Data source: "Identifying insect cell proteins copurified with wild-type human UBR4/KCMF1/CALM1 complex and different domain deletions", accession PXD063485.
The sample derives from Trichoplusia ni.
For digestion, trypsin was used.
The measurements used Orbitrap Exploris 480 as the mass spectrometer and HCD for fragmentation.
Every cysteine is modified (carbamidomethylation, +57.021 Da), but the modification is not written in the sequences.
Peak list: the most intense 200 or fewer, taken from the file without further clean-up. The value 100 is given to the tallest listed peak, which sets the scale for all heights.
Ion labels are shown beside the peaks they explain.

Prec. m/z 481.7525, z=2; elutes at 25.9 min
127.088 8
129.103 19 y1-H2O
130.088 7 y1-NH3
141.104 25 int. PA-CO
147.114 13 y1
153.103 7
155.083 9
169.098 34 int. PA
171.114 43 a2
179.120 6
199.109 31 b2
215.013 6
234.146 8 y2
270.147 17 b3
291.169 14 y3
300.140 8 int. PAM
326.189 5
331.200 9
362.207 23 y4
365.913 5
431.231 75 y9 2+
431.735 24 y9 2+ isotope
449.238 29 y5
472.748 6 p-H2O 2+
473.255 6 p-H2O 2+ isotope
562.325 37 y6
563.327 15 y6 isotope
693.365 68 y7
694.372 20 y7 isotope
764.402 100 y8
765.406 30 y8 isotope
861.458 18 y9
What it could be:
1) TPAMLSAGSK (firm)
Chemical formula: C40H71N11O14S | Calculated mass: 961.4903 Da | Precursor error: +0.2 ppm | Share of listed intensity explained: 92%